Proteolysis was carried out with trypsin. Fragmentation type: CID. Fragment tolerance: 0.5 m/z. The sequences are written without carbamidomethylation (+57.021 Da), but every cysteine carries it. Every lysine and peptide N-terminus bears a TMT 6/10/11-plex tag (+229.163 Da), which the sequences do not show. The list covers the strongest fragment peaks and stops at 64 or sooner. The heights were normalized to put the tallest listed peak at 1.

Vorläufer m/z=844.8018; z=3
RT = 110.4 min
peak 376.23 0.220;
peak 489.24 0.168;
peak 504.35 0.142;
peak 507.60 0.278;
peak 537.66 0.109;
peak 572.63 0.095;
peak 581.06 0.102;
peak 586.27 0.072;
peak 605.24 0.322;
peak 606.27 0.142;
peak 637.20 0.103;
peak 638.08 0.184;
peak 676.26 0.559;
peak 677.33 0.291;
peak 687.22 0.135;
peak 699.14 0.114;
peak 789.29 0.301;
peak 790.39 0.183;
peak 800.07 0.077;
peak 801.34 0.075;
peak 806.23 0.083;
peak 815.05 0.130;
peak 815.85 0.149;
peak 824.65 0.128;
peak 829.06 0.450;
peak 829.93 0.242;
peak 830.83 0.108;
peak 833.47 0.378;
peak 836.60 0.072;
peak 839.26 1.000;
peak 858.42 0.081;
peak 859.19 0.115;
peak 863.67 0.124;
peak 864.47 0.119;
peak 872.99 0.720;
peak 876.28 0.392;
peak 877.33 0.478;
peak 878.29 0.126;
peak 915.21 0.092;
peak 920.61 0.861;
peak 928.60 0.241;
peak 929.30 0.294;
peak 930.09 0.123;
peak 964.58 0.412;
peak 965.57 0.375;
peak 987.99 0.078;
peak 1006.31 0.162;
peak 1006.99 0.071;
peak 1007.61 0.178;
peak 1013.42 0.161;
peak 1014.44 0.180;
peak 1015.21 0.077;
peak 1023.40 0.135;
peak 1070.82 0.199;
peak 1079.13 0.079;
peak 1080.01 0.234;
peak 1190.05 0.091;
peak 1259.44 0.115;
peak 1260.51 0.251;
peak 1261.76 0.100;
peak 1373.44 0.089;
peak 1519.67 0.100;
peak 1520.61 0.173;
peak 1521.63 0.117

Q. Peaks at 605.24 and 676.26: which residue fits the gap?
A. The spacing comes out at 71.02. That corresponds to alanine (A), residue mass 71.04.

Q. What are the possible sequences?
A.
1) ENLLTCLADLFHSIATQK (high)

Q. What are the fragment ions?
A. {"376.23": "y1", "504.35": "y2", "586.27": "b3", "605.24": "y3", "606.27": "y3 M+1", "637.20": "y9++", "676.26": "y4", "677.33": "y4 M+1", "687.22": "b10++ or y16+++", "699.14": "b4", "789.29": "y5", "790.39": "y5 M+1", "829.06": "b12++", "876.28": "y6", "929.30": "b14++", "964.58": "b15++", "1013.42": "y7", "1259.44": "b9", "1519.67": "b11"}

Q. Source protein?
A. Ubiquitin carboxyl-terminal hydrolase 12 (Usp12, Q9D9M2), residues 78 to 95 (not unique: other genes encoding it, 1).

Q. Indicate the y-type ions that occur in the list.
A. y1, y2, y3, y4, y5, y6, y7 and y9.